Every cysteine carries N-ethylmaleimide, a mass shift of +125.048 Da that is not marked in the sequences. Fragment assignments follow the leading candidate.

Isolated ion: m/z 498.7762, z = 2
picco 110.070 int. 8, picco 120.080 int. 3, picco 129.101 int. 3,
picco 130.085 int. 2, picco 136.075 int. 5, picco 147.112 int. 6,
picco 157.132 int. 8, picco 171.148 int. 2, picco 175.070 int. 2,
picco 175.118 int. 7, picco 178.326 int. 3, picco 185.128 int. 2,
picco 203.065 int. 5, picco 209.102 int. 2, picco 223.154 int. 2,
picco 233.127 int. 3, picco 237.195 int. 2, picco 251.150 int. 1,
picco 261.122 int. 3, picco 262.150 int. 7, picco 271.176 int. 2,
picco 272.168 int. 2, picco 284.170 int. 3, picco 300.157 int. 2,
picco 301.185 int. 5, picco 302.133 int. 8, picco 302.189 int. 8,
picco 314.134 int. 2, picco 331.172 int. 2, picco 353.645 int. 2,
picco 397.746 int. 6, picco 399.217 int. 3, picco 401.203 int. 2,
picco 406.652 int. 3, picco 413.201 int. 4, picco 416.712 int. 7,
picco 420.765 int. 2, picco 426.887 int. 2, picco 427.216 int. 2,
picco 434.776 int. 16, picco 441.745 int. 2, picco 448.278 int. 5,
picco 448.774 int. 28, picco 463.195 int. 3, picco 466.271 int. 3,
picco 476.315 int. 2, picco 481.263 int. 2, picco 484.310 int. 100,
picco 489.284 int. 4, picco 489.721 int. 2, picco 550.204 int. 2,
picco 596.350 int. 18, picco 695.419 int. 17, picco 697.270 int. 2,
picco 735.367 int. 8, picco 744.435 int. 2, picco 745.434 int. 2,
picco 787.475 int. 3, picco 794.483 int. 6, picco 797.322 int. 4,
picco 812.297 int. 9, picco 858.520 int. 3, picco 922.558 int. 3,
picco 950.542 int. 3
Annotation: imm(H) 110.070, y1-H2O 129.101, y1-NH3 130.085, y1 147.112, a2 175.070, b2 203.065, y2 284.170, b3 302.133, y7²⁺ 397.746, b4 401.203, b8-H2O²⁺ 416.712, y5 596.350, y6 695.419, y7 794.483
Peptide call: SDVVAQIHK, very high
PTMs: none
Elemental formula: C43H73N13O14
Calculated mass: 995.5400 Da
Mass error: -2.2 ppm
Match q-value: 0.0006
Precursor neutral mass: 995.538 Da
Residues the ladder does not order: S1-D2, A5-I7

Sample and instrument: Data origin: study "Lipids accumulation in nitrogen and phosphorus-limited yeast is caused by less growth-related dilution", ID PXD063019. The study's record names Yarrowia lipolytica and Rhodotorula toruloides. Experimental condition: strain: IFO0880; material: cells; method: label-free data-dependent acquisition, Orbitrap Fusion Lumos. The digest was prepared with trypsin. Acquired with HCD fragmentation.